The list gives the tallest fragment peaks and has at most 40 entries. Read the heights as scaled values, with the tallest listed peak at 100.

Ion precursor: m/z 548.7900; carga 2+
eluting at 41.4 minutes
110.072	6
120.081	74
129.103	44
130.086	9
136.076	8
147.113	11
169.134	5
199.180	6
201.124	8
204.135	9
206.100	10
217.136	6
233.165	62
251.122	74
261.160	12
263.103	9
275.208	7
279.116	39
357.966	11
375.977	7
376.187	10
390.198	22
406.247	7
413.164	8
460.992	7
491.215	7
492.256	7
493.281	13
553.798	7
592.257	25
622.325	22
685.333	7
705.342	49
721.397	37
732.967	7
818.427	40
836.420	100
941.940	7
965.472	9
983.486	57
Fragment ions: y1 +K 147.113 | y2 +K 275.208 | y3 +M 406.247 | y4 +S 493.281 | y5 +E 622.325 | y6 +V 721.397 | y7 +D 836.420 | y8 +F 983.486 | b2 +IF 261.160 | b3 +D 376.187 | y1-H2O 129.103 | y1-NH3 130.086 | y8-H2O 965.472 | a2 233.165 | int FD 263.103 | int FDVE 491.215 | imm(F) 120.081
Peptide call: IFDVESMKK - 0.99
Modifications: none
Theoretical neutral mass: 1095.5634 Da
Share of listed intensity explained: 57%
Bonds covered: 8 of 8
Source protein: Poly [ADP-ribose] polymerase 1 (PARP1, P09874)
Protein positions: 676-684
Measured neutral mass: 1095.565 Da
Probably mixed in: MFILSDGEGK (2+, m/z 548.77): y2 204.135 | b2 279.116 | y4 390.198 | y6 592.257 | y7 705.342 | y8 818.427

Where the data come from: The sample was prepared from Homo sapiens. Frag. method: HCD.